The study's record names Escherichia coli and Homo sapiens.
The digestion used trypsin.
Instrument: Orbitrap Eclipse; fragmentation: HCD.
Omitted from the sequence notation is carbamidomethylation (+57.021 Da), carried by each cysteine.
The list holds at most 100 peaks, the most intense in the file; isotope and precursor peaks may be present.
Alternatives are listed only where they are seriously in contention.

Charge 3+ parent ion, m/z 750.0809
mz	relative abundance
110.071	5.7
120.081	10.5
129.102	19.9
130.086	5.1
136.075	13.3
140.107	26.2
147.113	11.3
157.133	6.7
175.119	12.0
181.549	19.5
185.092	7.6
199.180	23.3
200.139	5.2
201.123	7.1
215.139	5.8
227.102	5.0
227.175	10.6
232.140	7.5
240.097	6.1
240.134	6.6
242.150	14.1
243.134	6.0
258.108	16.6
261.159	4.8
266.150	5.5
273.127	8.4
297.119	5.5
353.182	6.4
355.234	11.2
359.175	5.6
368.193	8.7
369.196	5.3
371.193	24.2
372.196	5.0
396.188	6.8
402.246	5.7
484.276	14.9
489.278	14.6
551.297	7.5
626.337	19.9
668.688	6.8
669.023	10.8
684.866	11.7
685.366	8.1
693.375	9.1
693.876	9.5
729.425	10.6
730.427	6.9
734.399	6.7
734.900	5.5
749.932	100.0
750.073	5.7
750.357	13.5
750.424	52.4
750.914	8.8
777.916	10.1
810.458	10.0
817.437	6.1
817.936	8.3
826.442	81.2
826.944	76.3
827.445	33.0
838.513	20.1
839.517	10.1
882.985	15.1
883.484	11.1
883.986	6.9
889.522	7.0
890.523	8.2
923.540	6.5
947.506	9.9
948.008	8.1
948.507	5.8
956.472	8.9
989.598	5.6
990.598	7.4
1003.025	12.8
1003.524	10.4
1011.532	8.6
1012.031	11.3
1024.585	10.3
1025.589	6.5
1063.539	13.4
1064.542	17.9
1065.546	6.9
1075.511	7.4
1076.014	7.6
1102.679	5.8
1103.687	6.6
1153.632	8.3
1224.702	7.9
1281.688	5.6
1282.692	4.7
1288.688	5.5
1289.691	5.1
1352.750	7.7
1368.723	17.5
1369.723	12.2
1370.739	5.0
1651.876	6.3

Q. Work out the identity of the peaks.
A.
- y1 +R, 175.119
- y2 +G, 232.140
- y4 +GI, 402.246
- y5 +S, 489.278
- y6 +H, 626.337
- y7 +K(+56.03), 810.458
- y8 +L, 923.540
- y9 +T, 1024.585
- y10 +E, 1153.632
- y11 +Q, 1281.688
- y12 +S, 1368.723
- y12(2+), 684.866
- y13(2+) +V, 734.399
- y14(2+) +S, 777.916
- y15 +P, 1651.876
- y15(2+), 826.442
- y16(2+) +L, 882.985
- y17(2+) +E, 947.506
- y18(2+) +Q, 1011.532
- b2 +IL, 227.175
- b3 +Q, 355.234
- b4 +E, 484.276
- y15-H2O(2+), 817.437
- y15-NH3(2+), 817.936
- y18-NH3(2+), 1003.025
- a2, 199.180
- int. LQE-H2O, 353.182
- int. LQE, 371.193
- immonium H, 110.071
- int. LQE M+1, 372.196
- y12(2+) M+1, 685.366
- y13(2+) M+1, 734.900
- y15(2+) M+1, 826.944
- y15(2+) M+2, 827.445
- y16(2+) M+1, 883.484
- y16(2+) M+2, 883.986
- y17(2+) M+1, 948.008
- y17(2+) M+2, 948.507
- y18-NH3(2+) M+1, 1003.524
- y18(2+) M+1, 1012.031
- y9 M+1, 1025.589
- y11 M+1, 1282.692
- y12 M+1, 1369.723
- y12 M+2, 1370.739

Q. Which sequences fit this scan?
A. ILQELPSVSQETLK(+56.03)HSGIGR
Est. probability: 90%

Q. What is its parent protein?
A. Protein IWS1 homolog (IWS1, Q96ST2, Homo sapiens), residues 640 to 659.

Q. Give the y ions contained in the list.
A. y1, y2, y4, y5, y6, y7, y8, y9, y10, y11, y12, y13, y14, y15, y16, y17 and y18.